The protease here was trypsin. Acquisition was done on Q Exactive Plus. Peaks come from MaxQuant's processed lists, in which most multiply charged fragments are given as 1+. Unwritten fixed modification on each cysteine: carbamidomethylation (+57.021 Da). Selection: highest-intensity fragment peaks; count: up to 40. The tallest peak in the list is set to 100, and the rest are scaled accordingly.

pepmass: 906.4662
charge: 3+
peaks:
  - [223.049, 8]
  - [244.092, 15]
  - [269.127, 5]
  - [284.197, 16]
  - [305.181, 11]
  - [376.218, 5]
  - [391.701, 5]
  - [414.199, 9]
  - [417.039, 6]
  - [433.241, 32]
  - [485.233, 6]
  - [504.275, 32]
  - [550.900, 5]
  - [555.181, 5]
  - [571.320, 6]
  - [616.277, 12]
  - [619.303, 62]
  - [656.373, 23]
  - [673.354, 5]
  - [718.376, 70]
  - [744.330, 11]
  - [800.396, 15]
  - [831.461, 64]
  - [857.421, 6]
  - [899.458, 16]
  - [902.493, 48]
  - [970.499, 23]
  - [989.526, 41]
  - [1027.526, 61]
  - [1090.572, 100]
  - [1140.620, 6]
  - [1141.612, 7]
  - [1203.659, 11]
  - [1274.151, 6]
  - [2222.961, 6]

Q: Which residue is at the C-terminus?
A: Lysine, written K.

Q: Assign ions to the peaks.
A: AGD internal (244.092); b3 (284.197); y3 (305.181); y4 (376.218); y5 (433.241); y6 (504.275); y7 (619.303); y8 (718.376); b7 (800.396); y9 (831.461); b8 (899.458); y10 (902.493); b9 (970.499); y11 (989.526); b10 (1027.526); y12 (1090.572); b11 (1140.620); y13 (1203.659)

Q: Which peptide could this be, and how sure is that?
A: LAVIDCQVAGIAGDMLTSALVDAGASAK (99%)

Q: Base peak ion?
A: Peak m/z 1090.572 -> y12: the last 12 residues (TSALVDAGASAK), charge 1+.